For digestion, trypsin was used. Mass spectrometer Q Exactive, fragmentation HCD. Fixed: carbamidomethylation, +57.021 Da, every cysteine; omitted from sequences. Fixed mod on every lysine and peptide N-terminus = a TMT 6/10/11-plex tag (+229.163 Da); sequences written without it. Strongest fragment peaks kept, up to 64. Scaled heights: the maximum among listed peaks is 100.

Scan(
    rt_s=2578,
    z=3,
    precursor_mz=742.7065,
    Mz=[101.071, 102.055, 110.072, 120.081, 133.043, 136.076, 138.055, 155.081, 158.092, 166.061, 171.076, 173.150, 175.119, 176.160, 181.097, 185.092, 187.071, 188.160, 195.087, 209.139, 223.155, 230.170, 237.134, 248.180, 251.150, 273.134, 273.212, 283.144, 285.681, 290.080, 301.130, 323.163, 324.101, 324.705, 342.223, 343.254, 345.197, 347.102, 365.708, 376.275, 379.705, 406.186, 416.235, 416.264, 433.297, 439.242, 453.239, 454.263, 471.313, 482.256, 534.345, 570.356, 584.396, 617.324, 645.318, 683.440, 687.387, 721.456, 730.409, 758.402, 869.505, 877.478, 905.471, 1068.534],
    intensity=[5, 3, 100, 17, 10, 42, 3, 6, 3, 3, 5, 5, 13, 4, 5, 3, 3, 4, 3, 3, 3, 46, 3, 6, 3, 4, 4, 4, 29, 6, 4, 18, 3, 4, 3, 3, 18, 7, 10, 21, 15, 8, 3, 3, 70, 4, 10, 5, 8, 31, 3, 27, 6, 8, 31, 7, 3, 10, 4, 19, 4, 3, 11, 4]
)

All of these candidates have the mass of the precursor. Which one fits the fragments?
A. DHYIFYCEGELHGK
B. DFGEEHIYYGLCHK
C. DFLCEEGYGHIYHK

DHYIFYCEGELHGK, option A. Looking at matched b and y ions, we get 16 for A, 2 for B and 2 for C.

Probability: 0.99
Identified fragments: 110.07 immonium H; 433.30 y2+; 230.17 whole tag; 136.08 immonium Y; 482.26 b2+; 645.32 b3+; 285.68 y3++; 570.36 y3+; 376.28 y1+; 758.40 b4+; 345.20 b1+; 323.16 b3++; 120.08 immonium F; 379.71 b4++; 905.47 b5+; 133.04 immonium C(cam); 453.24 b5++; 617.32 a3+; 347.10 int. CEG; 683.44 y4+; 290.08 int. CE; 454.26 a2+; 869.51 y6+; 273.13 int. HY-CO; 730.41 a4+; 301.13 int. HY; 1068.53 b6+; 187.07 int. EG; 102.06 immonium E; 342.22 y4++; 877.48 a5+; 251.15 int. LH; 195.09 int. HG; 223.16 int. LH-CO; 324.10 int. YC